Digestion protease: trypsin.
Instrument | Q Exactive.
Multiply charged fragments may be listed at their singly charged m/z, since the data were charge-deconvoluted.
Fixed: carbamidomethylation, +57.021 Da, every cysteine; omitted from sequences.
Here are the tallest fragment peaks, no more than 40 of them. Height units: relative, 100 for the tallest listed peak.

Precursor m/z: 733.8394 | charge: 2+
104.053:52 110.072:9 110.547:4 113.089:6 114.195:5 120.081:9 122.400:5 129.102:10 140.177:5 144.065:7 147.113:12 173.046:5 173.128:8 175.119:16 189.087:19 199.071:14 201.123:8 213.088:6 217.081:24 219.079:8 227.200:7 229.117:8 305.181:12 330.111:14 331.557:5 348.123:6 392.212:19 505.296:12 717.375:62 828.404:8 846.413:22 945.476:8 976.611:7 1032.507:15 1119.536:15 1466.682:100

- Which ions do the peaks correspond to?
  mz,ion
104.053,imm. M
129.102,y(1)-H2O+
147.113,y(1)+
189.087,a(2)+
199.071,b(2)-H2O+
201.123,y(2)-NH3+
213.088,internal-PD
217.081,b(2)+
219.079,internal-MS
229.117,internal-VE
305.181,y(3)+
330.111,b(3)-H2O+
348.123,b(3)+
392.212,y(4)+
505.296,y(5)+
717.375,y(7)+
828.404,y(8)-H2O+
846.413,y(8)+
945.476,y(9)+
1032.507,y(10)+
1119.536,y(11)+

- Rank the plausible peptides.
  DTMSSVEPDISSAK (near certain, 99%)

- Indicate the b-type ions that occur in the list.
  b2 and b3.

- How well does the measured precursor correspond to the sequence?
  Referenced to the computed m/z of 733.8376, the error is +2.5 ppm.

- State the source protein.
  Microtubule-associated protein 4 (Map4, Q5M7W5), residues 320 to 333.

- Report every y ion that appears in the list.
  y1, y3, y4, y5, y7, y8, y9, y10 and y11.